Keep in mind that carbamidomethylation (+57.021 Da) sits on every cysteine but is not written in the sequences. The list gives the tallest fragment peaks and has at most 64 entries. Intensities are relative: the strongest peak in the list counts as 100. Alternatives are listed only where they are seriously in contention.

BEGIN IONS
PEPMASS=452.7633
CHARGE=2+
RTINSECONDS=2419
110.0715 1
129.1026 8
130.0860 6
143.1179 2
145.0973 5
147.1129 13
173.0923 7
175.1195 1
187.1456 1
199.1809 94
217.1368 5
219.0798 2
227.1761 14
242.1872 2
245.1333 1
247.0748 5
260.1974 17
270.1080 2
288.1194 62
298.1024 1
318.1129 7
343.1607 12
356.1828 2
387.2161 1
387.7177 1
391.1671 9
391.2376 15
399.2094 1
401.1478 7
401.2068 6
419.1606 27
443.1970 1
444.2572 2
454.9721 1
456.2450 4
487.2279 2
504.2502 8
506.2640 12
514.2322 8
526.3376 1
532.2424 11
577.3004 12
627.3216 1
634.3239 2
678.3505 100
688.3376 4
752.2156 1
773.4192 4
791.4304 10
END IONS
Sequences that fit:
- LITADMIK (0.99)
Mods: none; Monoisotopic mass: 903.5099 Da; Protein: Bifunctional methylenetetrahydrofolate dehydrogenase/cyclohydrolase, mitochondrial (MTHFD2, P13995); Residues: 259-266; Taxon: Homo sapiens; Measured neutral mass: 903.512 Da; Order taken from the database: none
Interpreted peaks: y1 (147.1129); y2 (260.1974); y3 (391.2376); y4 (506.2640); y5 (577.3004); y6 (678.3505); y7 (791.4304); b2 (227.1761); y1-H2O (129.1026); y1-NH3 (130.0860); y2-H2O (242.1872); y7-H2O (773.4192); y7-H2O++ (387.2161); b6-H2O (627.3216); a2 (199.1809); int. TA-CO (145.0973); int. TA (173.0923); int. MI-CO (217.1368); int. DM-CO (219.0798); int. MI (245.1333); int. DM (247.0748); int. TAD-H2O (270.1080); int. TAD (288.1194); int. ADM (318.1129); int. TADM (419.1606)

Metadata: The sample comes from Homo sapiens. The fragmentation method was HCD.